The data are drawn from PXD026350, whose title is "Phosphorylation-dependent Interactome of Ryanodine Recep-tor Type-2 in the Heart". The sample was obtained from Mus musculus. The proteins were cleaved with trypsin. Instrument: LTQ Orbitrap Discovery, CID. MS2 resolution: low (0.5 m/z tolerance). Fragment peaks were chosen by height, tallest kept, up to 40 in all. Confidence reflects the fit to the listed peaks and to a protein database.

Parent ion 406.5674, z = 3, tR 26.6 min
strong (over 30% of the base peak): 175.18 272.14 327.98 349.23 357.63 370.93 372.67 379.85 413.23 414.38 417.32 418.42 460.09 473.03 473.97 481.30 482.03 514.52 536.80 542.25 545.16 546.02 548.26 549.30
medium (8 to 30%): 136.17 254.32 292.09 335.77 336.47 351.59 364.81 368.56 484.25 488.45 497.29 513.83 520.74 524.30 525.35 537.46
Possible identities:
#1 (cam)-AQREKYLPR, fairly high
Modifications: carbamidomethylation on the N-terminus
Chemical formula: C53H88N18O15
Calculated monoisotopic mass: 1216.6677 Da
Precursor error: +10.4 ppm
Intensity explained: 36%
Bonds covered: 8 of 8
Protein's organism: Mus musculus
Precursor neutral mass: 1216.680 Da
Order not shown by the fragments: none
Identified fragments:
175.18 → y1 +R
272.14 → y2 +P
548.26 → y4 +YL
481.30 → y7 2+ +REK
545.16 → y8 2+ +Q
413.23 → b3 +(cam)-AQR
542.25 → b4 +E
335.77 → b5 2+ +K
417.32 → b6 2+ +Y
473.97 → b7 2+ +L
136.17 → Y immonium